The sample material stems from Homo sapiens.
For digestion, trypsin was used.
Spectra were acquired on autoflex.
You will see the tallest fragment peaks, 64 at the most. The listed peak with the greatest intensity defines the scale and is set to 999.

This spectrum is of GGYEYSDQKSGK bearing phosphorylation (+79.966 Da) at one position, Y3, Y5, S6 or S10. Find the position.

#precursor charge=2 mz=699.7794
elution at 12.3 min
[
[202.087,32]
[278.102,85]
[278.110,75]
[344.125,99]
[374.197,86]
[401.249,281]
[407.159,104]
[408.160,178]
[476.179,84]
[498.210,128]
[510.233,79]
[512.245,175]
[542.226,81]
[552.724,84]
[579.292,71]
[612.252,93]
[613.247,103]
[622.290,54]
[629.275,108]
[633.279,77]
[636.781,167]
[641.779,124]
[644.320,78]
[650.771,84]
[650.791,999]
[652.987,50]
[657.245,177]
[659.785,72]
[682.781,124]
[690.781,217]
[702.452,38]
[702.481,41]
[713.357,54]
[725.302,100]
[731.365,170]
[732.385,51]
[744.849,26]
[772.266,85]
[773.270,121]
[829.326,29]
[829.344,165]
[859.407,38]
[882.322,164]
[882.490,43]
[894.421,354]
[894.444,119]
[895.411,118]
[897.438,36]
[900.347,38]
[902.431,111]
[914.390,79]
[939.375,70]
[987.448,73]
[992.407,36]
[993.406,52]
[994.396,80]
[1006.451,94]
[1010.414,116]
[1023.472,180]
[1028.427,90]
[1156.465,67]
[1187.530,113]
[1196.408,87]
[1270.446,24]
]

The site turns out to be S10: GGYEYSDQKS(ph)GK. b(6) at 657.245, b(7) at 772.266 and b(9) at 1028.427 can be matched with the modification on S10, but not with it on S6. ion(s): b(6) at 657.245, y(7) at 829.344 and b(9) at 1028.427 | fits: S10 | does not fit: Y5. The evidence from b(4) at 407.159, b(6) at 657.245 and y(7) at 829.344 fits S10 and not Y3.

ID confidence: firm
Peak annotations:
mz,ion
650.79,precursor-H3PO4^2
894.42,y(8)-H3PO4
401.25,y(4)-H3PO4
690.78,precursor-H2O^2
1023.47,y(9)-H3PO4
657.25,b(6)
512.25,y(9)-H3PO4^2
731.37,y(7)-H3PO4
829.34,y(7)
882.32,b(8)-H2O
1010.41,b(9)-H2O
407.16,b(4)
1028.43,b(9)
772.27,b(7)
552.72,y(9)-NH3^2
278.11,b(3)
622.29,y(11)-H3PO4^2
900.35,b(8)
992.41,y(8)